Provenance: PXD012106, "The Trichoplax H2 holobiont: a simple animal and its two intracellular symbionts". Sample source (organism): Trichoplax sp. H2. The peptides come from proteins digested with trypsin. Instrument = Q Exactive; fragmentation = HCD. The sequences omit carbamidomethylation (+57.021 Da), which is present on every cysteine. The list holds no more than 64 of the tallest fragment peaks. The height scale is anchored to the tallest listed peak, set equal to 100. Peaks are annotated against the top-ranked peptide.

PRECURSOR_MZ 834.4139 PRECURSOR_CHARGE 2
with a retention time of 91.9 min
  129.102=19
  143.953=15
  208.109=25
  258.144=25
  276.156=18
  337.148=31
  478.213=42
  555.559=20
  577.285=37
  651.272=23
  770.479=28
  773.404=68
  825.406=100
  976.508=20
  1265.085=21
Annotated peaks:
276.16,y2+ +EK
478.21,y4+ +SD
577.29,y5+ +V
773.40,y7+ +PV
129.10,y1-H2O+
258.14,y2-H2O+
208.11,b2-H2O+
337.15,b3-NH3+
651.27,b6-NH3+
825.41,precursor-H2O++
Proposed sequence: QPQQADVQPVVSDEK
Conf.: 90%
Calculated monoisotopic mass: 1666.8162 Da
Precursor mass error: -1.8 ppm
Share of listed intensity explained: 79%
Protein match: Uncharacterized protein (TRIADDRAFT_24576, B3RTK8)
Position in protein: 52-66
Measured neutral mass: 1666.813 Da